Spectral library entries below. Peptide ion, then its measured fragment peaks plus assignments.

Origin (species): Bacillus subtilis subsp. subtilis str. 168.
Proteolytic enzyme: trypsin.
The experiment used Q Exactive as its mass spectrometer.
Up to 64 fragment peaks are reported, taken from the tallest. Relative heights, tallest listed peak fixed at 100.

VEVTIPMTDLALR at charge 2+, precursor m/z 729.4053
102.055 | 2.6 = immonium E; 104.054 | 2.4 = immonium M; 110.072 | 4.0; 120.081 | 6.3; 128.016 | 1.2
129.102 | 3.1; 136.076 | 5.5; 147.114 | 3.5; 173.129 | 1.6; 175.120 | 5.1 = y1
176.707 | 1.2; 181.096 | 1.4; 183.113 | 4.1; 185.128 | 2.0 = LA internal; 185.165 | 3.9
197.129 | 2.1 = TI-H2O internal; 201.124 | 17.5 = a2; 202.897 | 1.3; 211.778 | 3.1; 213.162 | 2.3
215.139 | 1.3 = TI internal; 217.138 | 3.6; 225.336 | 1.4; 229.119 | 40.0 = b2; 242.415 | 1.2
294.145 | 3.5; 296.197 | 5.0 = VTI-H2O internal; 312.155 | 6.8 = EVT-H2O internal; 314.209 | 3.3 = VTI internal; 328.187 | 5.8 = b3
330.166 | 3.8 = EVT internal; 342.200 | 1.3; 359.192 | 2.5; 411.224 | 22.0 = b4-H2O; 415.250 | 1.4
425.240 | 6.6; 429.234 | 6.2 = b4; 443.250 | 1.7 = EVTI internal; 445.177 | 2.1 = PMTD internal; 458.747 | 1.8 = y8^2+
472.325 | 5.4 = y4; 524.306 | 3.6 = b5-H2O; 550.852 | 1.4; 593.348 | 1.7; 687.366 | 2.0
916.493 | 100.0 = y8; 1029.561 | 2.9; 1130.622 | 6.8 = y10; 1229.692 | 2.9 = y11
Confidence in the match: 99%